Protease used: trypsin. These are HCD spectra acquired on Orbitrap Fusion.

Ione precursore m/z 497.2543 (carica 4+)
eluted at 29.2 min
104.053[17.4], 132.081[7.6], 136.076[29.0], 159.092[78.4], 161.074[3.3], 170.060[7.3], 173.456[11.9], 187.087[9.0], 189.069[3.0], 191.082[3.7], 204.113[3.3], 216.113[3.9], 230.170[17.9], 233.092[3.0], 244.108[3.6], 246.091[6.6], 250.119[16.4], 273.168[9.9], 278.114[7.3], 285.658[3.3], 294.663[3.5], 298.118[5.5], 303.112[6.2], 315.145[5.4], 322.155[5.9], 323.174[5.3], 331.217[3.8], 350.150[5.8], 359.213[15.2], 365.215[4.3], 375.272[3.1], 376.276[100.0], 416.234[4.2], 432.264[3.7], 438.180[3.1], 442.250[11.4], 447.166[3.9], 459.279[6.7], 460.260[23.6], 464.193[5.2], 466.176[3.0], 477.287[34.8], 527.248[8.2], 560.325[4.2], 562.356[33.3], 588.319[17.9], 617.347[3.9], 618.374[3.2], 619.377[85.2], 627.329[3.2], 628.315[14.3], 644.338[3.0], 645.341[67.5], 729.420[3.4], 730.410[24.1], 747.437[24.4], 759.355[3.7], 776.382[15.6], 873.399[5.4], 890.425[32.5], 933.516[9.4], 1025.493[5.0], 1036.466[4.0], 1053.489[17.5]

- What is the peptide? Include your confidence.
  [TMT6plex]-ETQGMNYWQGWK[TMT6plex] (99%)

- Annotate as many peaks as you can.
  104.053 Imm-M | 136.076 Imm-Y | 159.092 Imm-W | 161.074 int. GM-CO | 189.069 int. GM | 216.113 int. GW-CO | 230.170 intact tag | 244.108 int. GW | 246.091 int. MN | 250.119 int. NY-CO | 273.168 y(2)-NH3(2+) | 278.114 int. NY | 303.112 int. GMN | 315.145 int. WQ | 322.155 int. YW-CO | 331.217 a(1) | 350.150 int. YW | 359.213 b(1) | 376.276 y(1) | 432.264 a(2) | 442.250 b(2)-H2O | 460.260 b(2) | 464.193 int. NYW | 466.176 int. GMNY | 560.325 a(3) | 562.356 y(2) | 588.319 b(3) | 617.347 a(4) | 619.377 y(3) | 627.329 b(4)-H2O | 628.315 b(4)-NH3 | 645.341 b(4) | 730.410 y(4)-NH3 | 747.437 y(4) | 759.355 b(5)-NH3 | 776.382 b(5) | 873.399 b(6)-NH3 | 890.425 b(6) | 933.516 y(5) | 1025.493 a(7) | 1036.466 b(7)-NH3 | 1053.489 b(7)